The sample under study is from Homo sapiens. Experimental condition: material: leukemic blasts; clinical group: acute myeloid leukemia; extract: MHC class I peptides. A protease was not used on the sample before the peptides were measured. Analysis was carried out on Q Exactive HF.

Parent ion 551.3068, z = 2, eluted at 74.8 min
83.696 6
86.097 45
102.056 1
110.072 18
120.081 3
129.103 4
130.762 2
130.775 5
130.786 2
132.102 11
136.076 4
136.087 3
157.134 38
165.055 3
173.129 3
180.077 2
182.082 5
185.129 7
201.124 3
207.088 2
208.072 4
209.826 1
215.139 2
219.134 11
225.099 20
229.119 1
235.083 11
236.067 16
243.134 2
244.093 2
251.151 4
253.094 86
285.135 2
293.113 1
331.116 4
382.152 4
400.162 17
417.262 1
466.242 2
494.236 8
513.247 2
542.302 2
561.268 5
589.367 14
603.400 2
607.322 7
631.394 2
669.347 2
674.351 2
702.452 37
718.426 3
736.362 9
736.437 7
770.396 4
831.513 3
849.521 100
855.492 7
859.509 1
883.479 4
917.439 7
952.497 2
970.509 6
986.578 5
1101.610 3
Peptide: DHFIRTLSL
Reliability: 99%
Modifications: none
Chemical formula: C50H80N14O14
Error: +1.1 ppm
Share of listed intensity explained: 70%
Bond coverage: 8 of 8
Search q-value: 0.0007
Protein: Transmembrane prolyl 4-hydroxylase (P4HTM, Q9NXG6)
Taxon: Homo sapiens
Residues whose order the peaks leave open: none
Assigned peaks: 86.10 [imm L/I], 110.07 [imm H], 120.08 [imm F], 132.10 [y1], 201.12 [y2-18], 215.14 [int. TL], 219.13 [y2], 225.10 [a2], 235.08 [b2-18], 253.09 [b2], 285.14 [int. HF], 382.15 [b3-18], 400.16 [b3], 417.26 [int. FIR], 513.25 [b4], 542.30 [precursor-18^2], 589.37 [y5], 669.35 [b5], 702.45 [y6], 770.40 [b6], 831.51 [y7-18], 849.52 [y7], 883.48 [b7], 952.50 [b8-18], 970.51 [b8], 986.58 [y8], 1101.61 [precursor]